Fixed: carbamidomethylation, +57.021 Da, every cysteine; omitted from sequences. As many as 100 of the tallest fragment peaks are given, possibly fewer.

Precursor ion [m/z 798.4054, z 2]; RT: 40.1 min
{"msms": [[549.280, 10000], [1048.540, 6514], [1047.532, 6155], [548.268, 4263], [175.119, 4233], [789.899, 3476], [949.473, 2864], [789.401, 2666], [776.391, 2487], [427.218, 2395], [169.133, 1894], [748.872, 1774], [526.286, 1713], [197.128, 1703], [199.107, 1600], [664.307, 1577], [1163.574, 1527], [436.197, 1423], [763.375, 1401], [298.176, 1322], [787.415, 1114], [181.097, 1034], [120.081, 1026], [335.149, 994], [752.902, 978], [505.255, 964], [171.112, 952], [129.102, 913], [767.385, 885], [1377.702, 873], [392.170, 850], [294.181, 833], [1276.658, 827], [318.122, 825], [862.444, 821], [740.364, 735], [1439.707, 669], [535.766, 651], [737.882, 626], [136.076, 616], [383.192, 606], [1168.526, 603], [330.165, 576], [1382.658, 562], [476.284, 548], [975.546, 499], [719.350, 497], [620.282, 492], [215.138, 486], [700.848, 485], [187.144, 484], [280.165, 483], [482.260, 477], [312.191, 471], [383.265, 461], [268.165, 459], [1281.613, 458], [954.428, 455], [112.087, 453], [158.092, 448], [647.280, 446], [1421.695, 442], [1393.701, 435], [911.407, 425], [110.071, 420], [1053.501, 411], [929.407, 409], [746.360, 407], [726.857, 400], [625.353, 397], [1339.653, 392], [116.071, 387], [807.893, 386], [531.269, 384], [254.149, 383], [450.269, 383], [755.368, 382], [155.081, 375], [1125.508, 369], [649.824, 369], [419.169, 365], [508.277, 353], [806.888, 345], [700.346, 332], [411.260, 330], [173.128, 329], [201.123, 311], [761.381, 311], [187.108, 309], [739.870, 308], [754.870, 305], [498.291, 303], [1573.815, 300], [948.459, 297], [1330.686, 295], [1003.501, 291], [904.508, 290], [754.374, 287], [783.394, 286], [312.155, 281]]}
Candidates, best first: {"VPTLDVSVVDLTCR with a sodium ion in place of a proton (+21.982 Da); the site is not settled": "90%"}
Protein: Glyceraldehyde-3-phosphate dehydrogenase (Cthe_0137, A3DBP9)
Protein positions: 234-247
Protein's organism: Acetivibrio thermocellus
Peaks accounted for: 112.087 [imm R-NH3]; 158.092 [y1-NH3]; 169.133 [a2]; 171.112 [internal PT-CO]; 175.119 [y1]; 181.097 [internal PT-H2O]; 187.108 [internal VS]; 187.144 [internal TL-CO]; 197.128 [b2]; 199.107 [internal PT]; 215.138 [internal TL]; 280.165 [b3-H2O]; 294.181 [internal PTL-H2O]; 298.176 [b3]; 312.155 [internal DLT-H2O]; 312.191 [internal PTL]; 318.122 [y2-NH3]; 330.165 [internal DLT]; 335.149 [y2]; 383.265 [a4]; 411.260 [b4]; 419.169 [y3-NH3]; 436.197 [y3]; 531.269 [y4-H2O]; 548.268 [b5]; 549.280 [y4]; 647.280 [y5-NH3]; 649.824 [y11++]; 664.307 [y5]; 700.346 [y12++]; 700.848 [y12++ M+1]; 739.870 [y13-H2O++]; 740.364 [y13-NH3++]; 748.872 [y13++]; 763.375 [y6]; 789.401 [parent-H2O++]; 789.899 [parent-NH3++]; 862.444 [y7]; 949.473 [y8]; 1047.532 [b10]; 1048.540 [y9]; 1168.526 [y10-NH3]; 1281.613 [y11-NH3]; 1382.658 [y12-NH3]; 1393.701 [a13]; 1421.695 [b13]

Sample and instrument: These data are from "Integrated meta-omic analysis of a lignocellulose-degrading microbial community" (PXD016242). Recorded for this sample: organism: SEM1b microbial consortium (Ruminiclostridium thermocellum, Coprothermobacter proteolyticus, Methanothermobacter thermautotrophicus and others); material: cells from culture; medium: spruce cellulose medium; time: 13 h. Proteolytic enzyme: trypsin. Measured on Q Exactive (HCD).